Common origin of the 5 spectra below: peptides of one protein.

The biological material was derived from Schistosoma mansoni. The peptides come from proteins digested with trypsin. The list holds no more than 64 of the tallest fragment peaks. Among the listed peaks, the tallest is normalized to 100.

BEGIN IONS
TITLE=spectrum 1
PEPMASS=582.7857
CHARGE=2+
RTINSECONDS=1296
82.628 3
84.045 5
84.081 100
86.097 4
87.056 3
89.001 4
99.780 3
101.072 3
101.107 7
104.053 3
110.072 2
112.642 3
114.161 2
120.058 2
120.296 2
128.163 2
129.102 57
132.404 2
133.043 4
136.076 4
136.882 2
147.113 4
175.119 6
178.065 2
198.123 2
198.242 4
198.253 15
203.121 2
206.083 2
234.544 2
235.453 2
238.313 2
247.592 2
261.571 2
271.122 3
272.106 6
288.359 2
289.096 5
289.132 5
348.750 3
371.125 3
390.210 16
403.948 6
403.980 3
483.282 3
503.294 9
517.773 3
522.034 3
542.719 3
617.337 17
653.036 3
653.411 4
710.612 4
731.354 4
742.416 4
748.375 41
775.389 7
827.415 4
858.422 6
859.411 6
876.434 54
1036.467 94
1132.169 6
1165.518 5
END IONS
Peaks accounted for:
| m/z | ion |
|---|---|
| 175.119 | y1 +R |
| 390.210 | y4 +GTG |
| 503.294 | y5 +L |
| 617.337 | y6 +N |
| 748.375 | y7 +M |
| 876.434 | y8 +Q |
| 1036.467 | y9 +C(+57.02) |
| 289.132 | b2 +KC(+57.02) |
| 731.354 | y7-17 |
| 858.422 | y8-18 |
| 859.411 | y8-17 |
| 271.122 | b2-18 |
| 272.106 | b2-17 |
| 101.107 | a1 |
| 289.096 | int C(+57.02)Q |
| 84.045 | Q-17 immonium |
| 84.081 | K-17 immonium |
| 86.097 | L/I immonium |
| 87.056 | N immonium |
| 101.072 | Q immonium |
| 104.053 | M immonium |
| 133.043 | C(cam) immonium |
ID: KC(+57.02)QMNLGTGR
How sure: confident

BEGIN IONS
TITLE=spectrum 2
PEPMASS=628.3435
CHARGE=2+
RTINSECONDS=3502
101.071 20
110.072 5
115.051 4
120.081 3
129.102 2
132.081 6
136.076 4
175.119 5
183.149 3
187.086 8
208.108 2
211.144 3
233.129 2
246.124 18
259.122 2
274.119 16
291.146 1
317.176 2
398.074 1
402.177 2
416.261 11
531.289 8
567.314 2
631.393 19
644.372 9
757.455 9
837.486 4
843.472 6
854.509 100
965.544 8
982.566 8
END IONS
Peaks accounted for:
| m/z | ion |
|---|---|
| 175.119 | y1 +R |
| 416.261 | y3 +QL |
| 531.289 | y4 +D |
| 644.372 | y5 +I |
| 757.455 | y6 +I |
| 854.509 | y7 +P |
| 982.566 | y8 +Q |
| 274.119 | b2 +SW |
| 402.177 | b3 +Q |
| 837.486 | y7-17 |
| 965.544 | y8-17 |
| 246.124 | a2 |
| 183.149 | int PI-28 |
| 211.144 | int PI |
| 567.314 | int PIIDQ |
| 101.071 | Q immonium |
ID: SWQPIIDQLR
How sure: confident

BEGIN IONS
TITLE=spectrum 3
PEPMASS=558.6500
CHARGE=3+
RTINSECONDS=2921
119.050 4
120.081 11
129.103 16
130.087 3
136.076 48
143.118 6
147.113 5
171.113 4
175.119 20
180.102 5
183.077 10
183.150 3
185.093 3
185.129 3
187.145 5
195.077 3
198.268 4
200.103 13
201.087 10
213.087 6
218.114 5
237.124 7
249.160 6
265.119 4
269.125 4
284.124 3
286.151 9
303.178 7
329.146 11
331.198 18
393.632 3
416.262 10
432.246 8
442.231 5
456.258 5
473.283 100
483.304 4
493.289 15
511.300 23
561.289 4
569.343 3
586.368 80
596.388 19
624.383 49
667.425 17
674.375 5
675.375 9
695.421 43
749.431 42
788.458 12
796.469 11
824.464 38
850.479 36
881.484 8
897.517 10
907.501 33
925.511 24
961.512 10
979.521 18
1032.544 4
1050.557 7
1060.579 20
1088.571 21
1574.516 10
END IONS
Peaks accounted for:
| m/z | ion |
|---|---|
| 175.119 | y1 +R |
| 303.178 | y2 +Q |
| 416.262 | y3 +I |
| 473.283 | y4 +G |
| 586.368 | y5 +I |
| 749.431 | y6 +Y |
| 850.479 | y7 +T |
| 979.521 | y8 +E |
| 1050.557 | y9 +A |
| 511.300 | b5 |
| 624.383 | b6 +L |
| 695.421 | b7 +A |
| 824.464 | b8 +E |
| 925.511 | b9 +T |
| 1088.571 | b10 +Y |
| 286.151 | y2-17 |
| 456.258 | y4-17 |
| 569.343 | y5-17 |
| 961.512 | y8-18 |
| 1032.544 | y9-18 |
| 493.289 | b5-18 |
| 907.501 | b9-18 |
| 483.304 | a5 |
| 596.388 | a6 |
| 667.425 | a7 |
| 796.469 | a8 |
| 897.517 | a9 |
| 1060.579 | a10 |
| 143.118 | int IG-28 |
| 171.113 | int IG |
| 183.077 | int AE-18 |
| 185.129 | int LA |
| 201.087 | int AE |
| 237.124 | int TY-28 |
| 265.119 | int TY |
| 136.076 | Y immonium |
ID: RVGPTLAETYIGIQR
How sure: confident

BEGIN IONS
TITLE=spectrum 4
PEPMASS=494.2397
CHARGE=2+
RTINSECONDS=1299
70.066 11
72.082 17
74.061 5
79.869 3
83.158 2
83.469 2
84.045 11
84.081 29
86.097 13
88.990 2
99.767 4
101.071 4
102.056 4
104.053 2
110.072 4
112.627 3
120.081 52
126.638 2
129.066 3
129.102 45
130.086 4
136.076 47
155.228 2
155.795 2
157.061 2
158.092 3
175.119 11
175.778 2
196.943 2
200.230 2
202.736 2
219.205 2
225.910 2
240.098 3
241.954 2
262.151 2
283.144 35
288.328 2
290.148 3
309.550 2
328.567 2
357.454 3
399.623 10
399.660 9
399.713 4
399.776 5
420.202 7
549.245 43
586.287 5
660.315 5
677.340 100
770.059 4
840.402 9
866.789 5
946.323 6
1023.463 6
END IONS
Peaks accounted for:
| m/z | ion |
|---|---|
| 175.119 | y1 +R |
| 420.202 | y3 +NM |
| 549.245 | y4 +E |
| 677.340 | y5 +K |
| 840.402 | y6 +Y |
| 158.092 | y1-17 |
| 660.315 | y5-17 |
| 283.144 | a2 |
| 84.045 | E-18 immonium |
| 84.081 | K-17 immonium |
| 102.056 | E immonium |
| 104.053 | M immonium |
| 120.081 | F immonium |
| 136.076 | Y immonium |
ID: FYKENMR
How sure: confident

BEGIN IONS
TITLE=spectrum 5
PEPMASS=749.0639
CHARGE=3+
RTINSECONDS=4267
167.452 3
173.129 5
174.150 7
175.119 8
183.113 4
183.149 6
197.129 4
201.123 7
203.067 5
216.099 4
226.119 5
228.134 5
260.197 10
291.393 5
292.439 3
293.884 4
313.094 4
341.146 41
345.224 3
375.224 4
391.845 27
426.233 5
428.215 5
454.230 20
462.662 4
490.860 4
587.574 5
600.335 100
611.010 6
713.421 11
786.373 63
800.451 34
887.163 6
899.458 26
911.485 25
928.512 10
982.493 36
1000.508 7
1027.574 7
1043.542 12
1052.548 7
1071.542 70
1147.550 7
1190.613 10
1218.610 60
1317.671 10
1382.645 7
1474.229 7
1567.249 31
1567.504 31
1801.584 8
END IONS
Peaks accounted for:
| m/z | ion |
|---|---|
| 260.197 | y2 +IK |
| 375.224 | y3 +D |
| 600.335 | y5 +PQ |
| 713.421 | y6 +L |
| 800.451 | y7 +S |
| 928.512 | y8 +Q |
| 1027.574 | y9 +V |
| 786.373 | b7 |
| 899.458 | b8 +L |
| 1000.508 | b9 +T |
| 1071.542 | b10 +A |
| 1218.610 | b11 +F |
| 1317.671 | b12 +V |
| 911.485 | y8-17 |
| 982.493 | b9-18 |
| 1043.542 | a10 |
| 1190.613 | a11 |
| 173.129 | int SL-28 |
| 183.113 | int SL-18 |
| 201.123 | int SL |
| 203.067 | int SD |
| 216.099 | int QS |
| 226.119 | int PQ |
| 228.134 | int LN |
| 341.146 | int PQD |
| 426.233 | int QSLP |
| 428.215 | int LNAE |
| 454.230 | int LPQD |
ID: RLNAESDLTAFVQSLPQDIK
How sure: confident

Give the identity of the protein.
Transforming growth factor-beta-induced protein ig-h3 (A0A3Q0KT37).

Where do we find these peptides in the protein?
SWQPIIDQLR (88-97), RLNAESDLTAFVQSLPQDIK (227-246), RVGPTLAETYIGIQR (305-319), KCQMNLGTGR (388-397), FYKENMR (413-419).

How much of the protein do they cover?
62 of 667 residues, which is 9%.